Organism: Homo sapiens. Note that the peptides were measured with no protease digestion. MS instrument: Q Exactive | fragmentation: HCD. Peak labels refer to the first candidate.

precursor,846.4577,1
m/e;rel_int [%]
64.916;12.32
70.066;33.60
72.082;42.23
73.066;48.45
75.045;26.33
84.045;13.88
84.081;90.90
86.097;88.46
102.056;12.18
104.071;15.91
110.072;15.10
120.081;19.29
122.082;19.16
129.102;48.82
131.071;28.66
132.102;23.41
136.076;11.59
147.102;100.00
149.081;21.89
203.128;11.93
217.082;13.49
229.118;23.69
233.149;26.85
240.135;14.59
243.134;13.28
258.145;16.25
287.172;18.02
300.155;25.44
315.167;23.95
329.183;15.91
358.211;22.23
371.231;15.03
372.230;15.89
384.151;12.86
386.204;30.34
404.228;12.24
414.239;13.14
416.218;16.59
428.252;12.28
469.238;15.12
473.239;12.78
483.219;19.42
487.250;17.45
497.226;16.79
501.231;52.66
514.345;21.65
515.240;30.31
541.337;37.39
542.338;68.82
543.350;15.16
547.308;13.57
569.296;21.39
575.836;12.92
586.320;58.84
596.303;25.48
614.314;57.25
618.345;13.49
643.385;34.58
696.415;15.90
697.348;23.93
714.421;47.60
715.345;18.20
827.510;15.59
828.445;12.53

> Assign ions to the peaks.
- 72.082: immonium V
- 84.045: immonium E-H2O
- 86.097: immonium L/I
- 102.056: immonium E
- 132.102: y1
- 229.118: b2
- 233.149: y2
- 300.155: b3
- 315.167: int(SGGI)
- 329.183: int(GGIT)
- 473.239: a6
- 483.219: b6-H2O
- 501.231: b6
- 547.308: y6
- 586.320: a7
- 596.303: b7-H2O
- 614.314: b7
- 618.345: y7
- 697.348: b8-H2O
- 828.445: p-H2O

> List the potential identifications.
VEASGGITL
Probability: 95%
Not ruled out: none in contention